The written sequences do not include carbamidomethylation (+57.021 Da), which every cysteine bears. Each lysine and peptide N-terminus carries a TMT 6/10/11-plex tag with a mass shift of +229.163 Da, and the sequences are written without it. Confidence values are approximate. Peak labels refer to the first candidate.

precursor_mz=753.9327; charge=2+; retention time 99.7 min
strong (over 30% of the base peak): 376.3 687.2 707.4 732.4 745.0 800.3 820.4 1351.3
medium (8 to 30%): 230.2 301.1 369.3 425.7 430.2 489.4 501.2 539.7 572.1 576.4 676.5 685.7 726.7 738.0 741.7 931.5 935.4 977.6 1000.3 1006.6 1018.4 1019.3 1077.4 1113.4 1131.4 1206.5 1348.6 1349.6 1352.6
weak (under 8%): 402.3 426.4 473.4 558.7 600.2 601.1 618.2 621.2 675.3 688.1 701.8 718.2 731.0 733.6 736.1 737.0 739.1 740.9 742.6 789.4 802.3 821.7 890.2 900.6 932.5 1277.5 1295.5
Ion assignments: b5 687.2, y5 820.4, p-H2O++ 745.0, y4 707.4, y1 376.3, b6 800.3, y3 576.4, y8 1077.4, b2 430.2, y6 935.4, y7 1006.6, b7 931.5, b3 501.2, b8 1018.4, b4 572.1, y2 489.4, b9-H2O 1113.4, y9 1206.5, b8-H2O 1000.3, b9 1131.4, b1 301.1, b8 isotope 1019.3, b5 isotope 688.1, b7 isotope 932.5
Sequences that fit: {"AEAADLMSLK": "99%"}
Monoisotopic mass: 1505.8529 Da
Error: -1.4 ppm
Intensity explained: 60%
Cleavages seen: 9 of 9
Order not shown by the fragments: none

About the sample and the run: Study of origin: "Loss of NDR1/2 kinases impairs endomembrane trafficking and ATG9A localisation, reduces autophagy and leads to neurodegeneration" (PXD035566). The sample derives from Mus musculus. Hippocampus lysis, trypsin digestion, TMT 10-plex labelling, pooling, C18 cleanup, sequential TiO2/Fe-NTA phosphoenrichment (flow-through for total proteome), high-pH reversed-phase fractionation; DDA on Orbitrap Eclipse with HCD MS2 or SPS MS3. Conditions of this sample: strain: C57BL/6J background; material: hippocampus; time: postnatal day 20; extract: total proteome (phospho-enrichment flow-through), high-pH reversed-phase fraction; tmt mix: 5 control and 5 Ndr1/2 double knockout hippocampi; fraction: high-pH fraction 4. The protein sample was treated with trypsin for digestion. The instrument in this experiment was Orbitrap Eclipse; ions were fragmented by CID. Fragment m/z values are accurate only to about 0.5.